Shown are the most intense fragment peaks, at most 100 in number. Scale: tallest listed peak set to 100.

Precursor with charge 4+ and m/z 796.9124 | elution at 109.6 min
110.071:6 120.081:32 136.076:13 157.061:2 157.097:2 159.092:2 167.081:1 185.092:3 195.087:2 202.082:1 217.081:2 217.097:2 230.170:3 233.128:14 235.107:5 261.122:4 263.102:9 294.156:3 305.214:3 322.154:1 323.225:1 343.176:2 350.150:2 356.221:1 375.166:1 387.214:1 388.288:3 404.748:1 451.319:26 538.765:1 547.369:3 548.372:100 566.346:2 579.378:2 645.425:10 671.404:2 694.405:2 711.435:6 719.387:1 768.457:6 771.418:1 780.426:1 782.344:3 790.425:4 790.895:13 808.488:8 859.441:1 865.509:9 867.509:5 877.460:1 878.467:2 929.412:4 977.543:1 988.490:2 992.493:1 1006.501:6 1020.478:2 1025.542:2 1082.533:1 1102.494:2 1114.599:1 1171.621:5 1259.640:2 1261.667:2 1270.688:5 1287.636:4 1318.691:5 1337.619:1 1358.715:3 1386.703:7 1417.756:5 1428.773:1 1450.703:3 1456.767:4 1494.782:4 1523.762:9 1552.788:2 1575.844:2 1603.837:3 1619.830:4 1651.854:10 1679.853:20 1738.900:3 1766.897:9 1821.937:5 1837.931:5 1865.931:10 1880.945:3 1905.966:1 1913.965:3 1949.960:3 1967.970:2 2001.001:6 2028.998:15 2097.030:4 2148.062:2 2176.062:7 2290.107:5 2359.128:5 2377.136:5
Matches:
1. FDFPDELRPAVVHGVWYFNSPYPK(tmtpro) - 99%
Theoretical neutral mass: 3183.6143 Da; Precursor mass error: +1.9 ppm; Matched intensity: 69%; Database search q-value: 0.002; Source protein: Myelin-associated glycoprotein (Mag, P07722); Location: 44-67; Organism: Rattus norvegicus; Order not fixed by the main ion series: F1-D2, F3-R8, P9-V11
What each peak is: 110.071 imm(H); 120.081 imm(F); 136.076 imm(Y); 157.097 internal-GV; 159.092 imm(W); 167.081 internal-SP-H2O; 185.092 internal-SP; 195.087 internal-HG; 202.082 internal-NS; 233.128 internal-PY-CO; 235.107 a2; 261.122 internal-PY; 263.102 b2; 294.156 internal-VHG; 305.214 whole tag; 322.154 internal-WY-CO; 343.176 internal-GVW; 350.150 internal-WY; 356.221 y3²⁺; 404.748 y4²⁺; 451.319 y1; 548.372 y2; 694.405 y3-NH3; 711.435 y3; 790.895 b14²⁺; 808.488 y4; 1020.478 b8; 1025.542 y15-H2O²⁺; 1259.640 a11; 1287.636 b11; 1358.715 a12; 1386.703 b12; 1523.762 b13; 1651.854 a15; 1679.853 b15; 1837.931 a16; 1865.931 b16; 2001.001 a17; 2028.998 b17; 2148.062 a18; 2176.062 b18; 2290.107 b19; 2359.128 b20-H2O; 2377.136 b20

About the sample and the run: The sample comes from Rattus norvegicus. Conditions of this sample: material: hippocampus; time: aged (70 weeks old at start); extract: phosphopeptide enrichment; tmt mix: ethanol gavage and water gavage rats; fraction: 4. The protease here was trypsin. The mass spectrometer used for acquisition was Q Exactive HF.